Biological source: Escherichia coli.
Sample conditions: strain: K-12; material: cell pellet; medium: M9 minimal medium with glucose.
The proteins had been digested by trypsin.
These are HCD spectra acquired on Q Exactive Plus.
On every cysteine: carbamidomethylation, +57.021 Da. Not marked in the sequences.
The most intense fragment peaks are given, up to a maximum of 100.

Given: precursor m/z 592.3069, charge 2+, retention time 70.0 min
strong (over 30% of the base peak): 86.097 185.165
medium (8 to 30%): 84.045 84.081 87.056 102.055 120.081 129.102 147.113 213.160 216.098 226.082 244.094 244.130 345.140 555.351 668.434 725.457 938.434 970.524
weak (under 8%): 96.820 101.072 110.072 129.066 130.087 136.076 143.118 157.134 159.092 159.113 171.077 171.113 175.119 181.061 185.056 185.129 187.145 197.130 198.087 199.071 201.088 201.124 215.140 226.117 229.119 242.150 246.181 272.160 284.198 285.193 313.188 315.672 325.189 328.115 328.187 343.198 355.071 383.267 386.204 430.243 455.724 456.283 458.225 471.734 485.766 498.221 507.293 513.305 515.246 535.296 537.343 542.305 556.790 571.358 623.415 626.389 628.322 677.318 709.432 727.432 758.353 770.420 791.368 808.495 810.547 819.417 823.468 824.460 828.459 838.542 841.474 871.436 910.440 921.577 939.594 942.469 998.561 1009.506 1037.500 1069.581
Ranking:
1. AGIALNDNFVK and a sodium ion in place of a proton (+21.982 Da), position not fixed by the fragments (confidence 75%)
Precursor neutral mass: 1182.599 Da
Interpreted peaks:
imm. K-NH3: 84.081
imm. L/I: 86.097
imm. N: 87.056
a2+: 101.072
imm. F: 120.081
b2+: 129.066
y1-H2O+: 129.102
y1-NH3+: 130.087
y1+: 147.113
b3+: 242.150
y2+: 246.181
a4+: 285.193
b4+: 313.188
y8++: 471.734
y4+: 507.293
y10++: 556.790
b7+: 677.318
y6+: 758.353
b8+: 791.368
y7+: 871.436
a9+: 910.440
b9+: 938.434
y8+: 942.469
a10+: 1009.506
b10+: 1037.500